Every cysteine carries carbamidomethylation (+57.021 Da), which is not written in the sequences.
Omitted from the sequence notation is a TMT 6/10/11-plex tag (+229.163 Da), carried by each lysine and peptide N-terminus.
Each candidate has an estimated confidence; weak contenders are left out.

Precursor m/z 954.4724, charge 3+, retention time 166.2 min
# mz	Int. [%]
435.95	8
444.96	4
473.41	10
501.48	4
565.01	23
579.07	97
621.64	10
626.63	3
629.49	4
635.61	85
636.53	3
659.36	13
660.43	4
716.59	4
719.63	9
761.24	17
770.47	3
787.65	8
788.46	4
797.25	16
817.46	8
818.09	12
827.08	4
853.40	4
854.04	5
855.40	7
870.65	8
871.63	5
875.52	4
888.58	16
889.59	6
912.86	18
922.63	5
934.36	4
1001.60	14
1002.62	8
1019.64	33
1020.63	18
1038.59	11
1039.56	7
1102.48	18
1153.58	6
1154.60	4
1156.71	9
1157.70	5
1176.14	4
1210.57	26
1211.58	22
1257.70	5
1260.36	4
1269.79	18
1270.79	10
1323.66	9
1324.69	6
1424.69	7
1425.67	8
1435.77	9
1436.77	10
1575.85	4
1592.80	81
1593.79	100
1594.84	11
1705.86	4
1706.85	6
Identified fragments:
579.07 → b9(2+)
629.49 → b4
635.61 → b10(2+)
659.36 → y5
660.43 → y5 M+1
716.59 → b5
719.63 → b12(2+)
761.24 → b13-H2O(2+)
787.65 → b6
788.46 → b6 M+1
797.25 → y14(2+)
853.40 → y15(2+)
870.65 → b7-H2O
875.52 → y7
888.58 → b7
889.59 → b7 M+1
912.86 → b16(2+) or y16-H2O(2+)
1001.60 → b8-H2O
1019.64 → b8
1020.63 → b8 M+1
1102.48 → b19(2+)
1153.58 → y9
1154.60 → y9 M+1
1156.71 → b9
1157.70 → b9 M+1
1210.57 → y10
1211.58 → y10 M+1
1260.36 → y23(2+)
1269.79 → b10
1270.79 → b10 M+1
1323.66 → y11
1324.69 → y11 M+1
1424.69 → y12
1575.85 → y14-NH3
1592.80 → y14
1593.79 → y14 M+1
1705.86 → y15
Candidate: ISQASATMHLPATIGDYTDFYSSR
Estimated confidence: 0.99
Other candidates: none close
Monoisotopic mass: 2860.3904 Da | Precursor mass error: +1.7 ppm | Explained intensity: 78% | Bond coverage: 14 of 23 | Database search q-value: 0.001 | From protein: Fumarylacetoacetase (FAH, P16930) | Precursor neutral mass: 2860.395 Da | Peptide ends: one end was not made by the enzyme

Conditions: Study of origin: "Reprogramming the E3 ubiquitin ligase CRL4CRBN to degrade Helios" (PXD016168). The sample is from Homo sapiens. Experimental condition: run type: fraction series; strain: Jurkat; material: cells; health: T-cell acute lymphoblastic leukemia cell line; time: 4 hours; tmt channels: vehicle (DMSO) x3, ALV1 1 µM, ALV2 1 µM; fraction: 11. The digest was prepared with trypsin. The fragmentation method was CID, and the measurements were made on Orbitrap Fusion Lumos. The fragment scans are low resolution (about ±0.5 m/z).